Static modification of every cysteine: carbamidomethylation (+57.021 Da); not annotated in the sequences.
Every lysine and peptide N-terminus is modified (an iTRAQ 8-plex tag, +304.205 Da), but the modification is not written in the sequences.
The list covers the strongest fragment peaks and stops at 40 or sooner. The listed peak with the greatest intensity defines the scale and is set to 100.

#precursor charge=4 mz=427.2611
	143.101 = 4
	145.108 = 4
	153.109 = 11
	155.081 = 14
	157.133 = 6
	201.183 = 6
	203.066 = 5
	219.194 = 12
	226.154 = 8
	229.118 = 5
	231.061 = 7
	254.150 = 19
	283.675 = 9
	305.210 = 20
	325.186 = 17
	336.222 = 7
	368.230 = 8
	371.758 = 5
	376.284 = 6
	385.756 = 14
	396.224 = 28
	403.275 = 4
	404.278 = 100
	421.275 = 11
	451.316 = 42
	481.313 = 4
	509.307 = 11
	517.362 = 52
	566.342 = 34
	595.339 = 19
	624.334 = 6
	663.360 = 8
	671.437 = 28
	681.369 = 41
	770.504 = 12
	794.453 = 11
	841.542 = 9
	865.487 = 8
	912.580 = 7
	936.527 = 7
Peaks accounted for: 155.081 = int. PG, 203.066 = int. N(deam)D-28, 229.118 = int. LN(deam), 231.061 = int. N(deam)D, 254.150 = int. PGV, 283.675 = y2^2, 305.210 = cleaved tag, 325.186 = int. PGVA, 376.284 = a1, 396.224 = int. PGVAA, 404.278 = b1, 451.316 = y1, 509.307 = int. PGVAAL, 517.362 = b2, 566.342 = y2, 595.339 = y9^2, 663.360 = y3-18, 671.437 = b4, 681.369 = y3, 770.504 = b5, 794.453 = y4, 841.542 = b6, 865.487 = y5, 912.580 = b7, 936.527 = y6
Proposed peptides:
#1 VLPGVAALN(deam)DK (firm, 99%)
Modified residues: deamidation on N9

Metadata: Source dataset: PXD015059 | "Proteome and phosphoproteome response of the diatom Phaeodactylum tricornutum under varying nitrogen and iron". Sample species: Phaeodactylum tricornutum. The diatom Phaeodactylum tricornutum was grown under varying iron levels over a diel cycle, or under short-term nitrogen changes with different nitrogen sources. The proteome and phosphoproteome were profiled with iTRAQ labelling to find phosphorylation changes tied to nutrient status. Recorded for this sample: material: cells. Digested with trypsin. MS instrument: LTQ Orbitrap Velos.